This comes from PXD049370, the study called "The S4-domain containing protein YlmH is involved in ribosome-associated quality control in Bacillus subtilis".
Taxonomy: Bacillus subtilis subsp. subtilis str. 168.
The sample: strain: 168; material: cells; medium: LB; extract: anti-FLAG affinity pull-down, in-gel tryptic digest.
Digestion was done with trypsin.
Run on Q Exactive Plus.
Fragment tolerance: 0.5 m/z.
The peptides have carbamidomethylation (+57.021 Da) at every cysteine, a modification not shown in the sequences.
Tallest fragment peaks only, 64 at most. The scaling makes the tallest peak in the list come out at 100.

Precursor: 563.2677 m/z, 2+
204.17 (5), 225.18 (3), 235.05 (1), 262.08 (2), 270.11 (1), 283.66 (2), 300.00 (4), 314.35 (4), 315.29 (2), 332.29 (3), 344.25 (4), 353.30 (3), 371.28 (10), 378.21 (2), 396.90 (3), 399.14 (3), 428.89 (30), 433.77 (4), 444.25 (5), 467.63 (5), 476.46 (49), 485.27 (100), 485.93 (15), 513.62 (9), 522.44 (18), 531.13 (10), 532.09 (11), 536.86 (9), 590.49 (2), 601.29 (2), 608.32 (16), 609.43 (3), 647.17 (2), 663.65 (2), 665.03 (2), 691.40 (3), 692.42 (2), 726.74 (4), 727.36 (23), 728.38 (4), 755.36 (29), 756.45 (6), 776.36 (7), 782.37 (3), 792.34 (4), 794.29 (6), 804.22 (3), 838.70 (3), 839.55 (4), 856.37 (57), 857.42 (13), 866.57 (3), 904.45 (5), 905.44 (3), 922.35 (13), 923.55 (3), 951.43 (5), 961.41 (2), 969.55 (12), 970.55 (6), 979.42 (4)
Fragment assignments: 204.17 (y2 +GK) | 332.29 (y3 +Q) | 608.32 (y5 +M(ox)E) | 755.36 (y6 +M(ox)) | 856.37 (y7 +T) | 428.89 (y7++) | 969.55 (y8 +L) | 485.27 (y8++) | 371.28 (b4) | 794.29 (b7 +M(ox)M(ox)E) | 922.35 (b8 +Q) | 979.42 (b9 +G) | 444.25 (y4-NH3) | 476.46 (y8-H2O++) | 353.30 (b4-H2O) | 776.36 (b7-H2O) | 904.45 (b8-H2O) | 961.41 (b9-H2O) | 609.43 (y5 isotope) | 756.45 (y6 isotope) | 857.42 (y7 isotope) | 970.55 (y8 isotope)
Top hit: GVLTM(ox)M(ox)EQGK - 0.99
Modifications: oxidation on M5 and oxidation on M6
Molecular formula: C45H80N12O17S2
Calculated monoisotopic mass: 1124.5206 Da
Error: +0.2 ppm
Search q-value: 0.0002
Protein: Metal-sensitive transcriptional regulator (J5227_01560, A0A063XAZ7)
Position in protein: 20-29
Taxon: Bacillus subtilis
Neutral mass: 1124.521 Da